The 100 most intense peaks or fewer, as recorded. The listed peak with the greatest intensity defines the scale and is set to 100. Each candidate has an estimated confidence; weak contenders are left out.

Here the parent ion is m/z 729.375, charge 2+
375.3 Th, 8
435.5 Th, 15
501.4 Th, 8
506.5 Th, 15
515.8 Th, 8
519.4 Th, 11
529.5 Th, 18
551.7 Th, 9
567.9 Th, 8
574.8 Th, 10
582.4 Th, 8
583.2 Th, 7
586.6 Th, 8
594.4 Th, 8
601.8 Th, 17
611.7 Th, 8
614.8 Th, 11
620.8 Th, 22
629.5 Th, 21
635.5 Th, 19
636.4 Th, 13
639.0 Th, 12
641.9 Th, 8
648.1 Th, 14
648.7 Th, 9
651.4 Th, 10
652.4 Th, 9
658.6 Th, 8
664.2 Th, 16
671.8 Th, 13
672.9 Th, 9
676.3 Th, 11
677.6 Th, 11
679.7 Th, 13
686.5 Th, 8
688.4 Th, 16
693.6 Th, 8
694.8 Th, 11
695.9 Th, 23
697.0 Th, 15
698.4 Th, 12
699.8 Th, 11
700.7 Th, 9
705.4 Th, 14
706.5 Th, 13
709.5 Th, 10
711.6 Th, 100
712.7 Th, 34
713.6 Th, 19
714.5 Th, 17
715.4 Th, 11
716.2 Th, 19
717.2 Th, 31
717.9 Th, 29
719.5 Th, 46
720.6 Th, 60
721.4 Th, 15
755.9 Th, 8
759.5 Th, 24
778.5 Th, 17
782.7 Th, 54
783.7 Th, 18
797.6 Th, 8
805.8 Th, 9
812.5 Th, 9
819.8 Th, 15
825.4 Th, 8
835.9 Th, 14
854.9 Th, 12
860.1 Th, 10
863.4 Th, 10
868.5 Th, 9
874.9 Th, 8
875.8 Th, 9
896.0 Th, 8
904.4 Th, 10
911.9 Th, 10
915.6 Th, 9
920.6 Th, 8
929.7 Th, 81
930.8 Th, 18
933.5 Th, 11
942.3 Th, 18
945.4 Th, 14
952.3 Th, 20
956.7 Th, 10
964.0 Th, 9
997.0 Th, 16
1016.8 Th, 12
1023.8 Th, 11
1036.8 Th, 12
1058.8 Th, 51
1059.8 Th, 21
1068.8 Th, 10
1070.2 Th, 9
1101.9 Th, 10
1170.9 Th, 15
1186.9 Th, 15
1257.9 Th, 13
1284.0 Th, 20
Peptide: LSAQEFFEAFLR [99%]
Monoisotopic mass: 1456.7351 Da
Explained intensity: 29%
Bonds covered: 10 of 11
From protein: CGL160/ATPI domain-containing protein (SELMODRAFT_103361, D8RW00)
Protein positions: 59-70
Precursor neutral mass: 1456.735 Da
Assignments:
mz,ion
929.7,y7
720.6,p-H2O++
782.7,y6
1058.8,y8
1059.8,y8 13C
1284.0,b11
635.5,y5
529.5,b5
930.8,y7 13C
783.7,y6 13C
435.5,y3
1186.9,y9
1170.9,b10
506.5,y4
1257.9,y10
1023.8,b9
658.6,b6-H2O
501.4,a5

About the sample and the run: Species of origin: Selaginella moellendorffii. Recorded for this sample: run type: fraction series; material: green tissue; extract: native protein extract, size exclusion chromatography; fraction: SEC fraction 12. The peptides come from proteins digested with trypsin. Acquired on Orbitrap Fusion Lumos. Fragment m/z values are accurate only to about 0.5.